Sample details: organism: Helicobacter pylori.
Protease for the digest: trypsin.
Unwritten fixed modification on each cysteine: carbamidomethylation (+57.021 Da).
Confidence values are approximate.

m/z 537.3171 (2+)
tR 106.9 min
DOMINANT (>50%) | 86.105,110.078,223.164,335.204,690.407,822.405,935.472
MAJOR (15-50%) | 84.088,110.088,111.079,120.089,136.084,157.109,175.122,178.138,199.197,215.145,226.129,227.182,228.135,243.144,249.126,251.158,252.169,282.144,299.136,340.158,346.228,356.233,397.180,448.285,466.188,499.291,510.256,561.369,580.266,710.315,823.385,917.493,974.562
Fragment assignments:
y3 335.204
y4 448.285
y5 561.369
y6 690.407
y9 974.562
a3 243.144
Shortlist:
#1 VGNIELISTK | 99%
Molecular formula: C47H84N12O16
Precursor error: +6.3 ppm
Bond coverage: 5 of 9
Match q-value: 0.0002